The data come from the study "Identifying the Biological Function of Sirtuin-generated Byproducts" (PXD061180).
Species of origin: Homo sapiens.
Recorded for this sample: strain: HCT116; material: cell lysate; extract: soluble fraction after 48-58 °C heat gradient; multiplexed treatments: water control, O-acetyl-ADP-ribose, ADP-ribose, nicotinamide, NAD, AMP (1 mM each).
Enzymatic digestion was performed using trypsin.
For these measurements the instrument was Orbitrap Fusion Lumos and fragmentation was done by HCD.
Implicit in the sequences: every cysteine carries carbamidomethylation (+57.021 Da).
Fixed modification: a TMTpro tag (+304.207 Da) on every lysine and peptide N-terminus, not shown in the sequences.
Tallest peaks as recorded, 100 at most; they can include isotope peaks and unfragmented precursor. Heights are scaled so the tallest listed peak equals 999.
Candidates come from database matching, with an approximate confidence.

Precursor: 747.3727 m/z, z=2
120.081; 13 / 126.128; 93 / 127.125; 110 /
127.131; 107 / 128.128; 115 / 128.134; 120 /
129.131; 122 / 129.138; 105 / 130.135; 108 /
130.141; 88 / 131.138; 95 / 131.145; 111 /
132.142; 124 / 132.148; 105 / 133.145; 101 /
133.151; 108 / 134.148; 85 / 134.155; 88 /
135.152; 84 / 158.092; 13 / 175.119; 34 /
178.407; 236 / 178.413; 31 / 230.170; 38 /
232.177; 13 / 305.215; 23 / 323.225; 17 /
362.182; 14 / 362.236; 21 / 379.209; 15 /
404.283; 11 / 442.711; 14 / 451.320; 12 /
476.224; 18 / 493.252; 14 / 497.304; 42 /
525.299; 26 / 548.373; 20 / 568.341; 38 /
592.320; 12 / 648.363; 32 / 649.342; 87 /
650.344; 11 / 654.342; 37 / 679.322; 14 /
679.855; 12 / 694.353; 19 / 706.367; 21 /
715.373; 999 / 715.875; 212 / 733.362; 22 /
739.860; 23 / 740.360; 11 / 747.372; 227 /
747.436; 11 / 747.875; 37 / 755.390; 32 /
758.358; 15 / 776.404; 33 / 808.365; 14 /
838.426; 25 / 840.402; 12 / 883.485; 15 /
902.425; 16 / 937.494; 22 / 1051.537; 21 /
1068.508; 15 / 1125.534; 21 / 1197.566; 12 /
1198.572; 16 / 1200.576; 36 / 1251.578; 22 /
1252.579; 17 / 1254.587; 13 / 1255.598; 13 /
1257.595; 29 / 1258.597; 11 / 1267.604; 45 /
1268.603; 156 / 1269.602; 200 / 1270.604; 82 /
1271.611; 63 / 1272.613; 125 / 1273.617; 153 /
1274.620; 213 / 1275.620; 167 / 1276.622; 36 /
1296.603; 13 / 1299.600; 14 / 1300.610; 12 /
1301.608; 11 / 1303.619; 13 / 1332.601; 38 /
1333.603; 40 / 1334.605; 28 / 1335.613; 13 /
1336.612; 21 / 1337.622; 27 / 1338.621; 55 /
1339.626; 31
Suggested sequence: GYETM(+15.99)VNFGR
Match probability: 0.90
Not ruled out: none
Chemical formula: C59[13C]7H101N15[15N]2O20S
Calculated monoisotopic mass: 1492.7305 Da
Precursor mass error: +0.2 ppm
Intensity explained: 60%
Backbone bonds with an ion: 8 of 9
From protein: Receptor expression-enhancing protein 3 (REEP3, Q6NUK4)
Position in protein: 114-123
Protein's organism: Homo sapiens
Observed mass: 1492.731 Da
Explained peaks: y1 175.119 | y3 379.209 | y4 493.252 | y5 592.320 | y7 840.402 | b1 362.236 | b2 525.299 | b3 654.342 | b4 755.390 | b5 902.425 | y1-NH3 158.092 | y3-NH3 362.182 | y4-NH3 476.224 | y7-CH4SO 776.404 | y9-CH4SO 1068.508 | b5-CH4SO 838.426 | b6-CH4SO 937.494 | b7-CH4SO 1051.537 | a2 497.304 | p-CH4SO^2 715.373 | p^2 747.372 | imm(F) 120.081 | whole tag 305.215 | tag reporter 126.128 | tag reporter 127.125 | tag reporter 127.131 | tag reporter 128.128 | tag reporter 128.134 | tag reporter 129.131 | tag reporter 129.138 | tag reporter 130.135 | tag reporter 130.141 | tag reporter 131.138 | tag reporter 131.145 | tag reporter 132.142 | tag reporter 132.148 | tag reporter 133.145 | tag reporter 133.151 | tag reporter 134.148 | tag reporter 134.155 | tag reporter 135.152 | p-CH4SO^2 iso1 715.875 | p^2 iso1 747.875